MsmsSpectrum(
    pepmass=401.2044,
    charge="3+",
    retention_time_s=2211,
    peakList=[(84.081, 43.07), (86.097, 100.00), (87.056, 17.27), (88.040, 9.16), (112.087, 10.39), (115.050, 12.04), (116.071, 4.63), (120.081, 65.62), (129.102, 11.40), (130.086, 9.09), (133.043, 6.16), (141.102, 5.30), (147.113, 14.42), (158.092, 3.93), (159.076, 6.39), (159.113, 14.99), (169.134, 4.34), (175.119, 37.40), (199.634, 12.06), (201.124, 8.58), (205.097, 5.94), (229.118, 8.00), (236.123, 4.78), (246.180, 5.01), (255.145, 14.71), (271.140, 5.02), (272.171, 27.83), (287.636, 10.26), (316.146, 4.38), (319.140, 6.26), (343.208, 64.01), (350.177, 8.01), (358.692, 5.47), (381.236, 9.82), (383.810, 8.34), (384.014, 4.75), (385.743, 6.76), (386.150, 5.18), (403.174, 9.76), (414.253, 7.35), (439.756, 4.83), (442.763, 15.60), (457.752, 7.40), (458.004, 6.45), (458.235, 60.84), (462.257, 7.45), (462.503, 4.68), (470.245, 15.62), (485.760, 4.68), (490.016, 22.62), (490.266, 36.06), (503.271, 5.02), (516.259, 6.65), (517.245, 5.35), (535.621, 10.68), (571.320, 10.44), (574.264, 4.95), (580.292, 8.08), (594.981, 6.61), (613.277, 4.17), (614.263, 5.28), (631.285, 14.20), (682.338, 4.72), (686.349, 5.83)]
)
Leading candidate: C(cam)K(gg)LDIDAPR
Certainty: 0.99
Lower-ranked matches: none
Molecular formula: C49H84N16O17S | Matched intensity: 47% | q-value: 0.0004 | Measured neutral mass: 1200.591 Da
Matched peaks: immonium L/I at 86.097; immonium D at 88.040; immonium R-NH3 at 112.087; a1 at 133.043; y1-NH3 at 158.092; y1 at 175.119; internal-LD-CO at 201.124; internal-LD at 229.118; y2-NH3 at 255.145; y2 at 272.171; b4++ at 316.146; y3 at 343.208; b2-NH3 at 386.150; b2 at 403.174; y4 at 458.235; b3 at 516.259; y5 at 571.320; b4-H2O at 613.277; b4-NH3 at 614.263; b4 at 631.285; y6 at 686.349

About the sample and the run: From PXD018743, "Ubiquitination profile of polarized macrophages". Source species: Mus musculus. Cleavage enzyme: trypsin. The fragmentation method was HCD, and the measurements were made on Q Exactive.